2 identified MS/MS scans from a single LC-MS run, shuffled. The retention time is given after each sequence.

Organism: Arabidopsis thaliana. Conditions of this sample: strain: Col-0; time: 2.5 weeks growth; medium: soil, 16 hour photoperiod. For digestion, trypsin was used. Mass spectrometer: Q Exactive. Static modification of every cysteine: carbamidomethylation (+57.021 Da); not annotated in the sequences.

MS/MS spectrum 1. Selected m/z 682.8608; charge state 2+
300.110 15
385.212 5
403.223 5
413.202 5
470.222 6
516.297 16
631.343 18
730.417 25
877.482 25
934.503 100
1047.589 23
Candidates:
  ESTLGFVDLLRD (secure)
Peaks accounted for: b4-H2O at 413.202, b5-H2O at 470.222, y5 at 631.343, y6 at 730.417, y7 at 877.482, y8 at 934.503, y9 at 1047.589
Elution time: 43.4 minutes

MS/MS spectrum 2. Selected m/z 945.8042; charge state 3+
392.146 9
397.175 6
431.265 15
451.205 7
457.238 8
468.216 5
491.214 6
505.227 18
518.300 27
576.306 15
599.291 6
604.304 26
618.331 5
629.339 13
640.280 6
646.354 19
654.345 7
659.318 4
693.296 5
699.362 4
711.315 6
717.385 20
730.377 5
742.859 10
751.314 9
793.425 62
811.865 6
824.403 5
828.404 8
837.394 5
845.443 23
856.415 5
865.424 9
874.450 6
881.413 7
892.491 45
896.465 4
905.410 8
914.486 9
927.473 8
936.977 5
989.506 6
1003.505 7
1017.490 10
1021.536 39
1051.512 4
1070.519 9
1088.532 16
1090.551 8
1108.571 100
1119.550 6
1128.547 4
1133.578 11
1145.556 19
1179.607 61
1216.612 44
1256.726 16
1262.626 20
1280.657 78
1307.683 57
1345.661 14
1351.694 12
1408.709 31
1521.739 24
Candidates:
  LFEDVLQN(deam)GAGPANGATASEVFQSLGGGK (probable)
Peaks accounted for: internal FED at 392.146, y5 at 431.265, internal FEDV at 491.214, b4 at 505.227, y6 at 518.300, a5 at 576.306, b5 at 604.304, y7 at 646.354, b6 at 717.385, y8 at 793.425, b7 at 845.443, y19-H2O++ at 865.424, y19++ at 874.450, y9 at 892.491, a9 at 989.506, b9 at 1017.490, y10 at 1021.536, y23-NH3++ at 1051.512, b10-H2O at 1070.519, b10 at 1088.532, y11-H2O at 1090.551, y11 at 1108.571, b11 at 1145.556, y12 at 1179.607, y13 at 1280.657, y14 at 1351.694, y15 at 1408.709
Elution time: 44.8 minutes